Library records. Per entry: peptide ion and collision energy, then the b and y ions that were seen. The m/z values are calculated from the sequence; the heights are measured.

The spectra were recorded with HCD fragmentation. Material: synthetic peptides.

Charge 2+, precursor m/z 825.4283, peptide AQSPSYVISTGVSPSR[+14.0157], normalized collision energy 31
189.135=60 = y1, 200.103=310 = b2, 287.135=140 = b3, 373.219=100 = y3
460.251=240 = y4, 559.320=40 = y5, 616.341=300 = y6, 634.283=40 = b6
682.364=230 = y13++, 717.389=330 = y7, 725.880=60 = y14++, 804.421=999 = y8
917.505=929 = y9, 1016.573=480 = y10, 1179.637=240 = y11, 1266.669=130 = y12
1363.722=460 = y13, 1450.754=270 = y14

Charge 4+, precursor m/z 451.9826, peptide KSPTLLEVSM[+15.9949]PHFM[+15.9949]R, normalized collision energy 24
175.119=30 = y1, 216.134=20 = b2, 303.644=20 = y4++, 313.139=20 = y7+++
320.705=30 = b6++, 322.154=30 = y2, 346.162=50 = y8+++, 352.171=220 = y5++
414.235=240 = b4, 425.689=90 = y6++, 426.870=100 = y10+++, 469.205=529 = y7++
518.739=739 = y8++, 527.319=999 = b5, 583.260=969 = y9++, 606.282=30 = y4
639.802=250 = y10++, 640.403=180 = b6, 703.334=420 = y5, 769.445=100 = b7
850.370=20 = y6, 937.402=70 = y7

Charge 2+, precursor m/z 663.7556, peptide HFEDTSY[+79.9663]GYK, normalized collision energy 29
147.113=210 = y1, 285.135=899 = b2, 310.176=70 = y2, 367.198=140 = y3
414.177=110 = b3, 529.204=190 = b4, 595.226=40 = y9++, 610.227=90 = y4
630.252=60 = b5, 697.259=90 = y5, 717.284=20 = b6, 798.307=290 = y6
913.334=320 = y7, 960.313=50 = b7, 1017.335=230 = b8, 1042.376=679 = y8
1180.398=230 = b9, 1189.445=999 = y9

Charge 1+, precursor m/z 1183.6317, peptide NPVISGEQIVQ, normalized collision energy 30
212.103=310 = b2, 311.171=999 = b3, 424.255=539 = b4, 511.287=200 = b5
568.309=80 = b6, 697.352=789 = b7, 1037.563=60 = b10

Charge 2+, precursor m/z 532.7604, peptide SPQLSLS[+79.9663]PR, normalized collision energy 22
175.119=150 = y1, 185.092=230 = b2, 272.172=999 = y2, 313.151=230 = b3
426.235=849 = b4, 439.170=320 = y3, 440.718=340 = y7++, 489.244=849 = y8++
513.267=190 = b5, 552.254=200 = y4, 639.286=959 = y5, 752.370=579 = y6
880.429=240 = y7

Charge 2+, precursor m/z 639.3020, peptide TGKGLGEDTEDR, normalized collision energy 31
159.076=20 = b2, 175.119=180 = y1, 287.171=150 = b3, 290.146=110 = y2
344.193=160 = b4, 457.277=200 = b5, 514.298=20 = b6, 520.236=180 = y4
552.246=20 = b11++, 560.267=490 = y10++, 588.778=170 = y11++, 635.263=120 = y5
758.368=60 = b8, 764.306=70 = y6, 821.327=709 = y7, 934.411=240 = y8
988.458=20 = b10, 991.433=999 = y9, 1103.485=60 = b11

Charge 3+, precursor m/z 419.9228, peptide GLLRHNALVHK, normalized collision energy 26
147.113=220 = y1, 171.113=110 = b2, 284.172=220 = y2, 289.182=190 = b5++
341.206=50 = y6++, 346.204=400 = b6++, 381.722=529 = b7++, 383.240=130 = y3
409.735=50 = y7++, 438.264=230 = b8++, 440.298=100 = b4, 487.786=280 = y8++
496.324=190 = y4, 544.328=999 = y9++, 556.328=160 = b10++, 567.361=170 = y5
577.357=270 = b5, 600.870=20 = y10++, 681.404=110 = y6, 691.400=60 = b6
762.437=40 = b7, 818.463=20 = y7, 875.521=100 = b8, 974.589=330 = b9

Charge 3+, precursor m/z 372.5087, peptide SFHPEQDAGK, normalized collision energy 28
147.113=999 = y1, 204.134=525 = y2, 275.171=726 = y3, 299.635=61 = b5++
363.664=61 = b6++, 372.167=555 = b3, 372.680=202 = y7++, 390.198=636 = y4
421.177=30 = b7++, 441.209=172 = y8++, 469.219=30 = b4, 514.743=61 = y9++
518.257=131 = y5, 598.262=303 = b5, 647.299=111 = y6, 726.321=161 = b6
744.352=807 = y7, 841.348=61 = b7

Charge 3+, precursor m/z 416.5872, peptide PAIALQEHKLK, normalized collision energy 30
147.113=370 = y1, 169.097=999 = b2, 260.197=260 = y2, 263.179=90 = y4++
282.181=330 = b3, 327.700=20 = y5++, 353.218=579 = b4, 388.292=240 = y3
391.730=80 = y6++, 448.272=380 = y7++, 466.302=140 = b5, 483.790=669 = y8++
494.782=40 = b9++, 525.351=340 = y4, 540.332=400 = y9++, 575.851=410 = y10++
594.361=20 = b6, 654.393=350 = y5, 782.452=300 = y6, 895.536=260 = y7
966.573=420 = y8